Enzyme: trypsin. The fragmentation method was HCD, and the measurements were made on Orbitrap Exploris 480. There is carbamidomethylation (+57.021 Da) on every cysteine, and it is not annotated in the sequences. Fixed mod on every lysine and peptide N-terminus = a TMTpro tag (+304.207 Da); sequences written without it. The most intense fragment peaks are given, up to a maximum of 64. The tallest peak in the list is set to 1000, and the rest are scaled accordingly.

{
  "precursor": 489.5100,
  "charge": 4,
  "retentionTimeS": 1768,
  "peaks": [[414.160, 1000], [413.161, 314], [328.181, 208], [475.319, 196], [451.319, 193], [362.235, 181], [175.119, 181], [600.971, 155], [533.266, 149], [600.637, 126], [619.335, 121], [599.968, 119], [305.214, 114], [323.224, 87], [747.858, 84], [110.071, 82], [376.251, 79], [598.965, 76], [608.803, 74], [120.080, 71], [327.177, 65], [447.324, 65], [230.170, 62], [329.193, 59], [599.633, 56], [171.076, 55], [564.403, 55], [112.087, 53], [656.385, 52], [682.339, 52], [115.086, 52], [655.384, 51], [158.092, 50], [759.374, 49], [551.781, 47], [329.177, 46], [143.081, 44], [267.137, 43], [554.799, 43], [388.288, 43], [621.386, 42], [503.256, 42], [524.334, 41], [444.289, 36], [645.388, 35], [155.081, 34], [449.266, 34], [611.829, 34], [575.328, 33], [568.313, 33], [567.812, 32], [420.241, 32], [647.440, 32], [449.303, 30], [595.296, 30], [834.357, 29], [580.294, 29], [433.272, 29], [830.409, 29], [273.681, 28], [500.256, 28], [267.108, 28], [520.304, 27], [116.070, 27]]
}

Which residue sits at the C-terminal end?
R (arginine).

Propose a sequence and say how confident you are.
1. RMFGGPGTASRPSSSR (near certain, 99%)

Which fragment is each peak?
112.087 Imm-R-NH3, 120.080 Imm-F, 158.092 y1-NH3, 175.119 y1, 267.137 y5^2, 305.214 intact tag, 503.256 y10^2, 533.266 y5, 551.781 y11^2, 554.799 b8^2, 575.328 b2-NH3, 580.294 y12^2, 608.803 y13^2, 682.339 y14^2, 747.858 y15^2, 759.374 y7-NH3, 830.409 y8-NH3

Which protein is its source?
Vimentin (VIM, P08670), residues 13 to 28.